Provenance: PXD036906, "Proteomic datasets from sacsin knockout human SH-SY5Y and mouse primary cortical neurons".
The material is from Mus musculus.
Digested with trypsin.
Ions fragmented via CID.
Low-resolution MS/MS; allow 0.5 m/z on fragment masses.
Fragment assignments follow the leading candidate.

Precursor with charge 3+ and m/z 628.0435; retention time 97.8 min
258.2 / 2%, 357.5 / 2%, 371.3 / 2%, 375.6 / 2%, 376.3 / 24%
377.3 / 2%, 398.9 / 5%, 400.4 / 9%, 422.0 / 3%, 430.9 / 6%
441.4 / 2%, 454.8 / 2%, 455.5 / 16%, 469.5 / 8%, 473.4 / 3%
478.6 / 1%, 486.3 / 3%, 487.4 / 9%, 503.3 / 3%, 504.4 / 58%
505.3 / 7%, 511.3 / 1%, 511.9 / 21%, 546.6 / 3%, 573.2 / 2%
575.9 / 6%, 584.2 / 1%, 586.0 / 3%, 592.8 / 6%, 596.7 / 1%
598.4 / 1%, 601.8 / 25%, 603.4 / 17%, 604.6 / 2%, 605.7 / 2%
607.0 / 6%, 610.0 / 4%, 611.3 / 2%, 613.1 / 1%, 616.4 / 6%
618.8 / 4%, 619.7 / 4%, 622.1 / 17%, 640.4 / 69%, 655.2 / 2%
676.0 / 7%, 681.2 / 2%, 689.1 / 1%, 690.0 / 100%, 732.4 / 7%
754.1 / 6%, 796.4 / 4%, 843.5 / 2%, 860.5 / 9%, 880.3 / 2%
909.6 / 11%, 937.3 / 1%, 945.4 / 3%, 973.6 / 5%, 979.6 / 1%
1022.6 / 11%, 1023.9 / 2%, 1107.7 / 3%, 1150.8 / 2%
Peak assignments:
m/z 376.3: y1
m/z 377.3: y1 iso1
m/z 398.9: b6++
m/z 400.4: b2
m/z 430.9: y5++
m/z 455.5: b7++
m/z 486.3: y2-H2O
m/z 487.4: y6++
m/z 504.4: y2
m/z 505.3: y2 iso1
m/z 511.9: b8++
m/z 575.9: b9++
m/z 603.4: y3
m/z 604.6: y3 iso1
m/z 622.1: parent-H2O+++
m/z 640.4: b10++
m/z 690.0: b11++
m/z 732.4: y4
m/z 754.1: b12++
m/z 796.4: b6
m/z 860.5: y5
m/z 909.6: b7
m/z 973.6: y6
m/z 1022.6: b8
m/z 1150.8: b9
Call: [TMT6plex]-GIPANNIIQEVQK[TMT6plex]
Confidence: confident, 99%
Chemical formula: C78[13C]8H146N20[15N]2O24; Precursor mass error: -0.1 ppm; Explained intensity: 76%; Bonds covered: 8 of 12; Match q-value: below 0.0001; Protein match: Cholesterol transporter ABCA5 (Abca5, Q8K448); Residues: 585-597; Taxon: Mus musculus; Order not shown by the fragments: G1-I2, P3-N6